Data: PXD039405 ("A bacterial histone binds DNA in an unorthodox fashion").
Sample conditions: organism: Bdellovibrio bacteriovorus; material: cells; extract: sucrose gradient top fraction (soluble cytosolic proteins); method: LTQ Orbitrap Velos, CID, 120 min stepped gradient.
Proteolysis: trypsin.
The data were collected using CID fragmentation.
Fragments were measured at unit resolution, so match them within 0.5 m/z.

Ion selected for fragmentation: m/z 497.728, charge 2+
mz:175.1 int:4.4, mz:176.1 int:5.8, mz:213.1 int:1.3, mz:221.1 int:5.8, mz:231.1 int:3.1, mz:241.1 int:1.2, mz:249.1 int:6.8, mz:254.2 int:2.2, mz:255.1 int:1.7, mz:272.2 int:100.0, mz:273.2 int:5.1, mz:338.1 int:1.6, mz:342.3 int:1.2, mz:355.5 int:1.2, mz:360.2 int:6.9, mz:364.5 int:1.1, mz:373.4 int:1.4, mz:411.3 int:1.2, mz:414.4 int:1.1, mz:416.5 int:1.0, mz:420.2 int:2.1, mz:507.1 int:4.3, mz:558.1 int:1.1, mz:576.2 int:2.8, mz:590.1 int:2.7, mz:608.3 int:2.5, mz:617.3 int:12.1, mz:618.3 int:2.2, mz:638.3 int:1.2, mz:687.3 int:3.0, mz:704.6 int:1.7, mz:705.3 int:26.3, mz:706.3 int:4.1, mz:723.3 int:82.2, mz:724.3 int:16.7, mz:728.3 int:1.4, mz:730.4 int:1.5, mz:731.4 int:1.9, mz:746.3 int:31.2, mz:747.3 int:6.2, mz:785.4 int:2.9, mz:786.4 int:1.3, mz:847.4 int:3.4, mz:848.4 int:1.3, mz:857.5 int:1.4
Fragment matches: 175.1 is y1; 221.1 is a2; 231.1 is b2-H2O; 249.1 is b2; 254.2 is y2-H2O; 272.2 is y2; 360.2 is b3-H2O; 507.1 is b4; 590.1 is b5-H2O; 608.3 is b5; 617.3 is y5; 618.3 is y5 M+1; 705.3 is b6-H2O; 723.3 is b6; 724.3 is b6 M+1; 746.3 is y6; 747.3 is y6 M+1; 847.4 is y7; 848.4 is y7 M+1
Leading candidate: FTEETDPR, confident, 99%
Mods: none
Molecular formula: C42H63N11O17
Calculated mass: 993.4403 Da
Matched intensity: 86%
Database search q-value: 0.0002
Observed mass: 993.441 Da
Residues whose order the peaks leave open: none